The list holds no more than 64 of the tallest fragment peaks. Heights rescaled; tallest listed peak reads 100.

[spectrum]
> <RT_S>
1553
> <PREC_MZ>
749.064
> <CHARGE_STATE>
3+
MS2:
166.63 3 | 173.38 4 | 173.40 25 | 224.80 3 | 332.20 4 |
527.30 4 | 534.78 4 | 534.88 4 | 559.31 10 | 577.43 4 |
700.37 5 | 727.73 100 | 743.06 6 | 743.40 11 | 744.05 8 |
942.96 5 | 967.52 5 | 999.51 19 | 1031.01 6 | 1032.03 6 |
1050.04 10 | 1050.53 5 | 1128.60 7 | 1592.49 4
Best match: ALFAQGSRPAEGRPELM[+15.9949]GITK, good
Chemical formula: C97H161N29O30S | Monoisotopic mass: 2244.1685 Da | Matched intensity: 68% | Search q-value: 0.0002 | Protein: DNA-directed RNA polymerase subunit beta' (rpoC, A0A0D8FX28) | Position in protein: 1173-1193 | Protein's organism: Ferrimicrobium acidiphilum | Precursor neutral mass: 2244.170 Da
Interpreted peaks:
b3+	332.20
y10++	559.31
precursor-CH4SO+++	727.73
precursor-H2O+++	743.06
precursor-NH3+++	743.40
b18++	942.96
b19++	999.51
y19++	1031.01
b20++	1050.04
b11+	1128.60

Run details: Species sampled: Ferrimicrobium acidiphilum DSM 19497. Recorded for this sample: run type: fraction series; strain: DSM 19497; material: cells; fraction: basic reverse phase fraction 10. Proteins were digested with trypsin. Note that the data were acquired on Orbitrap Fusion with HCD fragmentation.